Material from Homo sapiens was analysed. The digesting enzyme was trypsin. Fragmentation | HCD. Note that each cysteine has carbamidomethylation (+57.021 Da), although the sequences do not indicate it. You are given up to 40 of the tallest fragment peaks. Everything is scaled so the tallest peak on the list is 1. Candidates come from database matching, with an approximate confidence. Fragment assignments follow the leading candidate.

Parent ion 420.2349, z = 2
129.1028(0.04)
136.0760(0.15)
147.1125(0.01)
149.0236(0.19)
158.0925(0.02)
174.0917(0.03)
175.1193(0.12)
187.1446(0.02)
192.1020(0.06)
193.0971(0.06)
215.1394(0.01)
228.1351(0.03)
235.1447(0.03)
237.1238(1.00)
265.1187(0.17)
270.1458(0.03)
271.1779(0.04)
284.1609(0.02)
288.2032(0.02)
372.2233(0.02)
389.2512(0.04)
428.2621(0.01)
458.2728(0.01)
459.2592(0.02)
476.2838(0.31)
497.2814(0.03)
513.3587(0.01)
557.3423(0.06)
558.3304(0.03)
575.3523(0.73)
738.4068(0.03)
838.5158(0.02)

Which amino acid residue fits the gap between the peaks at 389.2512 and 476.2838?
The peaks are 87.0326 apart, matching serine (S) with residue mass 87.0320.

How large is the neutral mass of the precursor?
It is 838.455 Da, since (m/z − 1.00728) × 2 gives that value.

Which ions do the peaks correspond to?
175.12 -> y1+ +R, 288.20 -> y2+ +I, 389.25 -> y3+ +T, 476.28 -> y4+ +S, 575.35 -> y5+ +V, 265.12 -> b2+ +TY, 158.09 -> y1-NH3+, 271.18 -> y2-NH3+, 372.22 -> y3-NH3+, 458.27 -> y4-H2O+, 459.26 -> y4-NH3+, 557.34 -> y5-H2O+, 558.33 -> y5-NH3+, 237.12 -> a2+, 187.14 -> int. TI-CO, 215.14 -> int. TI, 136.08 -> Y immonium

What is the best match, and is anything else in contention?
1. TYVSTIR [confident]

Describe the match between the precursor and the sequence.
The calculated value is m/z 420.2347, and the resulting error is +0.5 ppm.

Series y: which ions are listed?
y1, y2, y3, y4 and y5.

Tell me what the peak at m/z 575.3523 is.
The peak at m/z 575.3523 comes from y5+, that is, the last 5 residues (VSTIR), charge 1+.

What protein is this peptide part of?
E3 ubiquitin-protein ligase RLIM (RLIM, Q9NVW2), residues 377 to 383.